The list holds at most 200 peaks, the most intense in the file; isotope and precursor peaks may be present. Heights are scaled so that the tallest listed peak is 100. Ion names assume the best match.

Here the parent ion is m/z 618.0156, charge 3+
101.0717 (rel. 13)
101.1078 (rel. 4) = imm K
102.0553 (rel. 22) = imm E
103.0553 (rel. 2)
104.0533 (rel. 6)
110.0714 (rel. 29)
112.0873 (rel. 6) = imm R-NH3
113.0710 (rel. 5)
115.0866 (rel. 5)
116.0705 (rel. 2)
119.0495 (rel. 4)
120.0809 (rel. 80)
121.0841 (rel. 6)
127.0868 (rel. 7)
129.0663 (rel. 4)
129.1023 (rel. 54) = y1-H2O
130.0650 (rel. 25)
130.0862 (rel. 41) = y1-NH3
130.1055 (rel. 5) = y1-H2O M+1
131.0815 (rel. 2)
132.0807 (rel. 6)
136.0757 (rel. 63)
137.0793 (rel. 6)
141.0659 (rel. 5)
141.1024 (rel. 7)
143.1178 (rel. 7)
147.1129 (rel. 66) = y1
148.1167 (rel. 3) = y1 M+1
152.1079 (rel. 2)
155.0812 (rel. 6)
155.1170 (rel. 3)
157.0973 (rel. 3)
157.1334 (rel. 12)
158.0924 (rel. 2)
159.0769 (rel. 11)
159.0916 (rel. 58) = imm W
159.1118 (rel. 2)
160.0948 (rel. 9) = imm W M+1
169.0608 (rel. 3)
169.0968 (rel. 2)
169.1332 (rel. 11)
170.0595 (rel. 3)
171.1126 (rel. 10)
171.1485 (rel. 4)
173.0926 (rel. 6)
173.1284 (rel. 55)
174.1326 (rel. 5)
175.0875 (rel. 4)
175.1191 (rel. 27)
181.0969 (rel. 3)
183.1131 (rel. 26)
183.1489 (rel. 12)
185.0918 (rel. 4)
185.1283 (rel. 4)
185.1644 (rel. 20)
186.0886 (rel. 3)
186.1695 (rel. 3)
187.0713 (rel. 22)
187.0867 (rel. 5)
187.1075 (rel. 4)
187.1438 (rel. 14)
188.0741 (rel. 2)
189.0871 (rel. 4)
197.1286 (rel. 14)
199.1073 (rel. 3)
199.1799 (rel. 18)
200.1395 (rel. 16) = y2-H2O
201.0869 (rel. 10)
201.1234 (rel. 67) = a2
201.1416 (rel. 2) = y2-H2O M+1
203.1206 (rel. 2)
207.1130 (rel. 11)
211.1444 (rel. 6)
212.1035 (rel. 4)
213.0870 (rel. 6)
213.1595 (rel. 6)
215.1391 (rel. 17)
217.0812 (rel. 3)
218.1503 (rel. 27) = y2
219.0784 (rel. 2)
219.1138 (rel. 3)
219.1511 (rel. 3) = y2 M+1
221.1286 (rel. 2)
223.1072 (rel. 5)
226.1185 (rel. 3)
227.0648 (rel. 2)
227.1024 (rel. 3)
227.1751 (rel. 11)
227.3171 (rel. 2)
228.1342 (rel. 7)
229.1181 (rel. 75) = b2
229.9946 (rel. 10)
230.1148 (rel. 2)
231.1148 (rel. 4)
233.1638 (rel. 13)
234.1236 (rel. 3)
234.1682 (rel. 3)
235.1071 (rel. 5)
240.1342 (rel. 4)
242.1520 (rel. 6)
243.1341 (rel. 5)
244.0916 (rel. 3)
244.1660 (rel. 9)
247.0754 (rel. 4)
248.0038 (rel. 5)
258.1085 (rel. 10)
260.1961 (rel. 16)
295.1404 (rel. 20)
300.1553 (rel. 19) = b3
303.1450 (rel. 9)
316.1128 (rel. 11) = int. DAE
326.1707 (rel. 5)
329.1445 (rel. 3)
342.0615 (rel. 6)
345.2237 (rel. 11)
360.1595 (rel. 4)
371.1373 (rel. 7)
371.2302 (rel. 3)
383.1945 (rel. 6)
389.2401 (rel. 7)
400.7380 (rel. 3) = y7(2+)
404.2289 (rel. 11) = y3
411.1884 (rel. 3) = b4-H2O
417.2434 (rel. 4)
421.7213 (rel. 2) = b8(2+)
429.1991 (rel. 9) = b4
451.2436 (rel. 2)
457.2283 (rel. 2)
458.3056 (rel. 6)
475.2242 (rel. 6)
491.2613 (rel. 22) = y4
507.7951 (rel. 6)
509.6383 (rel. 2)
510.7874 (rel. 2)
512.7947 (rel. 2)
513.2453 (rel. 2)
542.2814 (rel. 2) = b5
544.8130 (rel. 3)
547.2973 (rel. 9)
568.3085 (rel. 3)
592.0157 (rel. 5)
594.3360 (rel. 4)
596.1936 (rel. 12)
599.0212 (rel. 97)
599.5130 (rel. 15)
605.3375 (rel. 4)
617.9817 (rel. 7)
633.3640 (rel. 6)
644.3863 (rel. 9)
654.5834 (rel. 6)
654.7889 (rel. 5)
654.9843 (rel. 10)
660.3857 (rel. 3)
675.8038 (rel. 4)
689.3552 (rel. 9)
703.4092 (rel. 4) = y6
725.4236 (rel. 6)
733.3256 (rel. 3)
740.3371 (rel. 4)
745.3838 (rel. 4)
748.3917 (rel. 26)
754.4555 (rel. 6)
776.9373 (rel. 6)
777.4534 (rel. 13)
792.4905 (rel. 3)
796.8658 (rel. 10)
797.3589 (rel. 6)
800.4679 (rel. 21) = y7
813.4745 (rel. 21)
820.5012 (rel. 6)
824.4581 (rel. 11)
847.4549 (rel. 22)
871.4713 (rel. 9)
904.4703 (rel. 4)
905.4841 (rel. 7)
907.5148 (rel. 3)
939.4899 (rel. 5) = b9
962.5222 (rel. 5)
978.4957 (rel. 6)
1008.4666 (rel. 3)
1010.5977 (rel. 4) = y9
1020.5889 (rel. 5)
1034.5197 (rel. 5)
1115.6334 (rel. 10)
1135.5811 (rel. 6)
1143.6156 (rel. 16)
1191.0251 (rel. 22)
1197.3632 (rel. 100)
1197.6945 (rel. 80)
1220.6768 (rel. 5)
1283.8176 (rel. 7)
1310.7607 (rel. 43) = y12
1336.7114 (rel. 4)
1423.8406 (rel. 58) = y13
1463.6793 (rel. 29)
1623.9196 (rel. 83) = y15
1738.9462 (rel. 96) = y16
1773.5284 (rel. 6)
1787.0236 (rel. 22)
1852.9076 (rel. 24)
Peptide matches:
#1 IDAEISGRPIPVISWAK - firm, 99%
Molecular formula: C85H138N22O24
Theoretical neutral mass: 1851.0254 Da
Explained intensity: 34%
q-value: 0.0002
From protein: Titin isoform X1 (ttn.2, A0AC58GHF7)
Location: 24507-24523
Measured neutral mass: 1851.025 Da
Stretches of unproven order: S6-R8, V12-I13

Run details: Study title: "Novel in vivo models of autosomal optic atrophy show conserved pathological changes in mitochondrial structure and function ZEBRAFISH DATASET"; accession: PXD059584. Organism(s): Danio rerio. Conditions of this sample: material: larval heads. Digestion protease: trypsin. Spectrometer: Q Exactive. The peak lists were processed by MaxQuant, which moves fragments of known charge to their 1+ m/z.